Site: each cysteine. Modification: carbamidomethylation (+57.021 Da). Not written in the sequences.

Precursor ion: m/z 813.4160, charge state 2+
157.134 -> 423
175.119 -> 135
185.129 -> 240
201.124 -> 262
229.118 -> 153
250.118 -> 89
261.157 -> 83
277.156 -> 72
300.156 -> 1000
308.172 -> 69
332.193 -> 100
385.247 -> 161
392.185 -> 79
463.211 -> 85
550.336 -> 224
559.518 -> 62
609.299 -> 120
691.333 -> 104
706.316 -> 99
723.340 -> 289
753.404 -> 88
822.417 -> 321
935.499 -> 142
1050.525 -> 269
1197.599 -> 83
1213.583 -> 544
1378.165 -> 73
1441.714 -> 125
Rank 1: ALDIYDIVNNYANK
Assignment confidence: secure, 99%
Modified residues: none
Calculated monoisotopic mass: 1624.8097 Da
Explained intensity: 81%
Residues the ladder does not order: A1-L2, N10-Y11, N13-K14
Ion assignments: 261.157 is y2+, 332.193 is y3+, 609.299 is y5+, 723.340 is y6+, 822.417 is y7+, 935.499 is y8+, 1050.525 is y9+, 1213.583 is y10+, 1441.714 is y12+, 185.129 is b2+, 300.156 is b3+, 691.333 is b6+, 706.316 is y6-NH3+, 157.134 is a2+, 201.124 is internal LD-CO, 229.118 is internal LD, 277.156 is internal IY, 392.185 is internal DIY

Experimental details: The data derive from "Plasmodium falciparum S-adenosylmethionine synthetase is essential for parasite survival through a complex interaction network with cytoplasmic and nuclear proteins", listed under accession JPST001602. The sample: organism: Plasmodium falciparum; strain: NF54; extract: streptavidin pull-down of biotinylated proteins; method: nanoLC-MS/MS Orbitrap Exploris 480 DDA positive mode. The enzyme used for digestion was trypsin. Fragmentation was done with HCD.